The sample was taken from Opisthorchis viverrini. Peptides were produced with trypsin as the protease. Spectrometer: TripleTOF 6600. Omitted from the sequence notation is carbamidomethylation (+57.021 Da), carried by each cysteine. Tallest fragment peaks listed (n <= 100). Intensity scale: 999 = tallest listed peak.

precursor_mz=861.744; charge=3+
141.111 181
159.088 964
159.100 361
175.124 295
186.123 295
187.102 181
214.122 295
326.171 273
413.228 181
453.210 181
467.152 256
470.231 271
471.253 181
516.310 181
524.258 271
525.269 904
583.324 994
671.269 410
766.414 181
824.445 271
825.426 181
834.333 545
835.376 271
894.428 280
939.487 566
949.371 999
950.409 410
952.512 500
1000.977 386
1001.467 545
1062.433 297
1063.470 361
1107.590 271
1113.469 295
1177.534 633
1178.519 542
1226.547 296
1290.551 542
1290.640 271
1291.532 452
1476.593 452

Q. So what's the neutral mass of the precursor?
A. 2582.210 Da; that is (m/z − 1.00728) times 3.

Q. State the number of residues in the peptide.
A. Length: 22 residues.

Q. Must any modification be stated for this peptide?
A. Yes. To report: oxidation on M18.

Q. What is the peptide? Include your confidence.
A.
1) NVQAGIPLDAQWIDIDYM(ox)DAYR, 99%

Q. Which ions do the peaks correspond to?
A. 175.124 is y1; 186.123 is a2; 214.122 is b2; 326.171 is internal-PLD; 413.228 is b4; 453.210 is b5-NH3; 470.231 is b5; 524.258 is y4; 525.269 is internal-PLDAQ; 583.324 is b6; 671.269 is y5; 834.333 is y6; 949.371 is y7; 1000.977 is y16²⁺; 1001.467 is y16²⁺ iso1; 1062.433 is y8; 1107.590 is b11; 1226.547 is y21-NH3²⁺; 1290.551 is y10; 1476.593 is y11